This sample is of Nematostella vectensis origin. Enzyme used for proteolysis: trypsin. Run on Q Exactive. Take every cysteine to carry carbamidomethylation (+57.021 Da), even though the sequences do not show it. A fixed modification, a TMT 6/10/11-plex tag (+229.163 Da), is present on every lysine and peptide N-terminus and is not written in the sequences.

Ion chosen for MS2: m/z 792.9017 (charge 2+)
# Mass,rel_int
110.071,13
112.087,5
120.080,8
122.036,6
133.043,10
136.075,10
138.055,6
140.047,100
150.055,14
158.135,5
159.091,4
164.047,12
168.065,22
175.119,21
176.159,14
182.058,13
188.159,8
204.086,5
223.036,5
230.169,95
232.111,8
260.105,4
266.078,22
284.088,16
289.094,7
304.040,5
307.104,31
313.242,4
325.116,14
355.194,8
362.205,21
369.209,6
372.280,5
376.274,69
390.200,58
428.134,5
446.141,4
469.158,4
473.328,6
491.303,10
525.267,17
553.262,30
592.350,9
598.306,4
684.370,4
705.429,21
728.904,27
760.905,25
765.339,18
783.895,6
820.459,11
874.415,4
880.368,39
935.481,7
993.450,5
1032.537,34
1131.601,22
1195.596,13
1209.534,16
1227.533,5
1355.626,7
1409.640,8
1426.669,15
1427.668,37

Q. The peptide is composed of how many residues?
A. Peptide length = 9 residues.

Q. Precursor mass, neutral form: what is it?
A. 1583.789 Da, the result of (m/z minus 1.00728) times 2.

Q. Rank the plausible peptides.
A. CYPDDITDK (prob. 0.99)

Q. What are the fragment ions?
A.
230.17 intact tag
376.27 y1
390.20 b1
880.37 b5
1032.54 y7
553.26 b2
362.21 a1
705.43 y4
765.34 b4
525.27 a2
1209.53 b8
1195.60 y8
820.46 y5
136.08 immonium Y
491.30 y2
133.04 immonium C(cam)
592.35 y3
935.48 y6
783.90 parent-H2O^2
993.45 b6
598.31 y8^2